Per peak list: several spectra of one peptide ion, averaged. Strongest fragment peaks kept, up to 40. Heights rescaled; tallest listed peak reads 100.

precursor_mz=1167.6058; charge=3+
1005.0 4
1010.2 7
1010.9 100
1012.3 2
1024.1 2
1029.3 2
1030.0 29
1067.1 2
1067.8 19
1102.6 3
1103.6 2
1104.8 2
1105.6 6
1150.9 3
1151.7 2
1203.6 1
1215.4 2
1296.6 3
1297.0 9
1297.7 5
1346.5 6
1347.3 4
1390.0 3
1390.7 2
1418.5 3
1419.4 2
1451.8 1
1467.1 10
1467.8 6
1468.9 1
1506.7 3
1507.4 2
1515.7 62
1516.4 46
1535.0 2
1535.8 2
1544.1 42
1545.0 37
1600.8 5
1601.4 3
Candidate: STILGPPGSVYEGGVFFLDITFTPEYPFKPPK
Probability correct: 0.90
Modifications: none
Elemental formula: C170H246N34O46
Monoisotopic mass: 3499.7955 Da
Explained intensity: 62%
Protein: Ubiquitin-conjugating enzyme E2 E1 (UBE2E1, P51965)
Ion assignments:
  1102.6 y9
  1150.9 y20 2+
  1297.0 y22 2+
  1346.5 y23 2+
  1390.0 y24 2+
  1418.5 y25 2+
  1467.1 y26 2+
  1515.7 y27 2+
  1010.9 y27 3+
  1544.1 y28 2+
  1030.0 y28 3+
  1297.7 b14-H2O
  1103.6 y9 13C

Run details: In terms of species, the sample is from Homo sapiens. Fragmentation by CID. Fragment m/z values are accurate only to about 0.5.